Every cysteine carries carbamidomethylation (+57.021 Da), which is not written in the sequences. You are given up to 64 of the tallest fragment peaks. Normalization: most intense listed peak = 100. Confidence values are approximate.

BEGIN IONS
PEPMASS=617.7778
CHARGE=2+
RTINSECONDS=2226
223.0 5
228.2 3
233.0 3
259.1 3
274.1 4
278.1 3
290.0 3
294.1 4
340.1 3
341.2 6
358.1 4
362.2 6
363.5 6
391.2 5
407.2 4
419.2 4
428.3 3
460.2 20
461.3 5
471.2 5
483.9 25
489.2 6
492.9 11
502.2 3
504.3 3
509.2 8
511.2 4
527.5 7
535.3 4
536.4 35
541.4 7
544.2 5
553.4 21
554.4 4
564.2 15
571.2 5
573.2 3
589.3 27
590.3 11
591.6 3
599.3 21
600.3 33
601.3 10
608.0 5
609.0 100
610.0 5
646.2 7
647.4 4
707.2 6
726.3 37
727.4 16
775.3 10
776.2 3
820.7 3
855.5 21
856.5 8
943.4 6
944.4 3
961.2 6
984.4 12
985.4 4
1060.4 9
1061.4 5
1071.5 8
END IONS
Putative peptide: YSEEHEWVR, 0.99
Modifications: none
Formula: C55H75N15O18
Theoretical neutral mass: 1233.5415 Da
Explained intensity: 65%
Cleavages seen: 8 of 8
Labelled peaks: 223.0 [a(2)], 233.0 [b(2)-H2O], 274.1 [y(2)], 362.2 [b(3)-H2O], 428.3 [y(6)^2], 460.2 [y(3)], 461.3 [y(3) 13C], 483.9 [y(7)-H2O^2], 492.9 [y(7)^2], 509.2 [b(4)], 536.4 [y(8)^2], 571.2 [y(4)-H2O], 589.3 [y(4)], 590.3 [y(4) 13C], 609.0 [precursor-H2O^2], 646.2 [b(5)], 647.4 [b(5) 13C], 726.3 [y(5)], 727.4 [y(5) 13C], 775.3 [b(6)], 776.2 [b(6) 13C], 855.5 [y(6)], 856.5 [y(6) 13C], 943.4 [b(7)-H2O], 944.4 [b(7)-H2O 13C], 984.4 [y(7)], 985.4 [y(7) 13C], 1060.4 [b(8)], 1061.4 [b(8) 13C], 1071.5 [y(8)]

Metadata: This sample is of Thermaerobacillus caldiproteolyticus origin. The sample: strain: 1A02591; material: culture supernatant (secretome); medium: casein medium (0.3% casein, 0.2% yeast extract, artificial seawater, pH 7.5); time: 12 h growth at 55°C; extract: TCA/acetone precipitated proteins, trypsin digest; genome: JAEILW000000000. Protease for the digest: trypsin. Acquisition details: instrument LTQ Orbitrap Elite, fragmentation CID. MS2 resolution: low (0.5 m/z tolerance).